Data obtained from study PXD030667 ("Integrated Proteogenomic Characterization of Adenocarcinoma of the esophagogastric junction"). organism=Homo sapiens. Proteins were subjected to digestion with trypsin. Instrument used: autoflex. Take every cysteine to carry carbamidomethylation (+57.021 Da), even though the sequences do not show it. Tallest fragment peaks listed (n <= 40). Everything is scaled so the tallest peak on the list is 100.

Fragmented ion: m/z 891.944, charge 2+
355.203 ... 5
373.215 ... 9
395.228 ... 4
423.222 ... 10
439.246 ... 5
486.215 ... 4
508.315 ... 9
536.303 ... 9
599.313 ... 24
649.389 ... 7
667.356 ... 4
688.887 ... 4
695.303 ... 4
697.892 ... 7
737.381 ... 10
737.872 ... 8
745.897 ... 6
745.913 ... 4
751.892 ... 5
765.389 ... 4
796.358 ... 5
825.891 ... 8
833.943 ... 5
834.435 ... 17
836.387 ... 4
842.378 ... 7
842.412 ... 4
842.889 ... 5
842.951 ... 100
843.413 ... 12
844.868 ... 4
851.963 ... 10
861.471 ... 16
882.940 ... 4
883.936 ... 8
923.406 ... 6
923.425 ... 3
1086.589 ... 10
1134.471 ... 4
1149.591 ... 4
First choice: PPDLLIPDRS(+79.97)PEPTR
Estimated probability: 99%
Mods: phosphorylation on S10; Calculated monoisotopic mass: 1781.8713 Da; Backbone bonds with an ion: 8 of 14; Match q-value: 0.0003; Protein: Peptidyl-prolyl cis-trans isomerase-like 4 (PPIL4, Q8WUA2); Order not fixed by the main ion series: P2-D3, P7-D8, R9-S10, P11-E12, P13-R15
Assigned peaks: 355.203 [y3-H2O] | 373.215 [y3] | 395.228 [a4] | 423.222 [b4] | 508.315 [a5] | 536.303 [b5] | 599.313 [y5] | 649.389 [b6] | 737.381 [y12²⁺] | 745.897 [y13-H3PO4²⁺] | 842.951 [precursor-H3PO4²⁺] | 843.413 [y14²⁺] | 861.471 [b8] | 882.940 [precursor-H2O²⁺] | 1086.589 [b10-H3PO4] | 1149.591 [y10-H3PO4]